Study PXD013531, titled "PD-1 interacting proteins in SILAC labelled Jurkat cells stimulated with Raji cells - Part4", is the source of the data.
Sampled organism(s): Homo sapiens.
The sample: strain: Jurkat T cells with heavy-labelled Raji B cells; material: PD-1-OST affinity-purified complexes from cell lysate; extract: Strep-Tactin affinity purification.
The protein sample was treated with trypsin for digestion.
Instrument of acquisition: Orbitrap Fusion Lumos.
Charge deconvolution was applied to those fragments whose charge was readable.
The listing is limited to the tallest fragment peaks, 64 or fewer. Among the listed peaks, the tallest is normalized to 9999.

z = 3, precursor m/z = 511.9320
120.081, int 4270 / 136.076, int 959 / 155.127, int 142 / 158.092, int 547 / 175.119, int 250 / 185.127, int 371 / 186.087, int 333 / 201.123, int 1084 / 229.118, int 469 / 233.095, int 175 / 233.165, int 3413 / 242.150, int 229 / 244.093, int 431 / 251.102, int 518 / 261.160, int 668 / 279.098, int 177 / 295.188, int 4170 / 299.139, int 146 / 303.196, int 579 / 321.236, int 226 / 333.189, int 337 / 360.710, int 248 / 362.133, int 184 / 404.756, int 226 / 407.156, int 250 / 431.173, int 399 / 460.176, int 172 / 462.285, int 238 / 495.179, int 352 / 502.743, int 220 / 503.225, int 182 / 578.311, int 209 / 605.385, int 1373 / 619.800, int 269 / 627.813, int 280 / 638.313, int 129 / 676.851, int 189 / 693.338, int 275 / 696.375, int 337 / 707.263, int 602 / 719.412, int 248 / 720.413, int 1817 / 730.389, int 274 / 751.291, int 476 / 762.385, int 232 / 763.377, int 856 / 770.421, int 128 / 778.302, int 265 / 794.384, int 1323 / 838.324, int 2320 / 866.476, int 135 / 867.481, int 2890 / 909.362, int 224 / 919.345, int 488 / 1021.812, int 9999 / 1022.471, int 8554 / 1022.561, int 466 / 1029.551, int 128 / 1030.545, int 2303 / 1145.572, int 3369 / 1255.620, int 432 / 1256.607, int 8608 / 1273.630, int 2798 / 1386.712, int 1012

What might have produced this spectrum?
FLQDYFDGNLK(+8)R(+10) 0.99

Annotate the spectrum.
1256.61 y10-NH3, 120.08 immonium F, 233.17 a2, 1145.57 y9, 867.48 y7, 1273.63 y10, 1030.55 y8, 720.41 y6, 605.39 y5, 1386.71 y11, 136.08 immonium Y, 261.16 b2, 303.20 y5++, 251.10 DY-CO internal, 1255.62 y10-H2O, 244.09 QD internal, 185.13 y1, 407.16 QDY internal, 360.71 y6++, 242.15 LQ internal, 321.24 y2, 279.10 DY internal

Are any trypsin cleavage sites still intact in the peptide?
None present.

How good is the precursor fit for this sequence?
The m/z calculates to 511.9320, so the error is 0.0 ppm.

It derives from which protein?
Protein disulfide-isomerase A3 (PDIA3, P30101), residues 352 to 363.

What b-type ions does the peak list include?
b2.